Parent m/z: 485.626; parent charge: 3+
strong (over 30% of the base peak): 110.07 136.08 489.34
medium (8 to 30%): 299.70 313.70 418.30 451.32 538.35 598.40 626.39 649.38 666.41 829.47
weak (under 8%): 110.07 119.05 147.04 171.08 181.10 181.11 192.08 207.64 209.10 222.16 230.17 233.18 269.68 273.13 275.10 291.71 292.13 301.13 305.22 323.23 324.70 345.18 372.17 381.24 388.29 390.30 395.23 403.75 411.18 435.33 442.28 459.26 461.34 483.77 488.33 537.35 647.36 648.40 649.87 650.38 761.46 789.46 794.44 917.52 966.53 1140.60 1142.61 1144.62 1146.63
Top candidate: (tmtpro)-LAHYQSK(tmtpro)
Confidence: very high, 99%
Could also be: none found
Elemental formula: C54[13C]14H109N13[15N]4O17; Protein: Zinc finger protein 346 (ZNF346, Q9UL40); Location: 89-95; Measured neutral mass: 1453.856 Da; Residues the ladder does not order: none
Marked peaks: y1 451.32, y2 538.35, y2^2+ 269.68, y3 666.41, y4 829.47, y5 966.53, y5^2+ 483.77, b1 418.30, b2 489.34, b3 626.39, b3^2+ 313.70, b4 789.46, b4^2+ 395.23, b5 917.52, b5^2+ 459.26, y3-18 648.40, y3-17 649.38, y3-18^2+ 324.70, a1 390.30, a2 461.34, a3 598.40, a4 761.46, internal-AH-28 181.11, internal-AH 209.10, internal-HY-28 273.13, internal-YQ 292.13, internal-HY 301.13, internal-AHY 372.17, imm. H 110.07, imm. Y 136.08, whole tag 305.22

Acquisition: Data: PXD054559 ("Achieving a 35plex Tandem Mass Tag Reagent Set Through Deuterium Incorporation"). Sample species: Homo sapiens. Experimental condition: material: cells. Protease: trypsin. The technique used to fragment the peptides was HCD.